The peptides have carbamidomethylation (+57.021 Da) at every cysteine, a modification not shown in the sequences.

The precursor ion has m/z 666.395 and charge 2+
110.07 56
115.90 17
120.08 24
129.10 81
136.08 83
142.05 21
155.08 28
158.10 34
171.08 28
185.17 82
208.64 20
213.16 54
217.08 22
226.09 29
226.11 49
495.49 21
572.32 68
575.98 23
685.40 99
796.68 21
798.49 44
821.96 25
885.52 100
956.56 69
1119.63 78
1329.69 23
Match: VLYASILTAQPR [near certain, 99%]
Theoretical neutral mass: 1330.7609 Da | Intensity explained: 57% | Backbone bonds with an ion: 6 of 11 | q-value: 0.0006 | Protein match: Elongation factor 2-like (LOC110085931, A0A6J0UNB6) | Location: 729-740
Assignments: {"136.08": "Imm-Y", "185.17": "a2", "213.16": "b2", "572.32": "y5", "685.40": "y6", "798.49": "y7", "885.52": "y8", "956.56": "y9", "1119.63": "y10"}

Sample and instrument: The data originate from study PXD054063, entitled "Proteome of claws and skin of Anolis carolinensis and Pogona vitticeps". The study covers Anolis carolinensis and Pogona vitticeps. Conditions of this sample: material: back skin. The protease used was trypsin. Fragmentation by HCD; spectra measured on Orbitrap Exploris 480.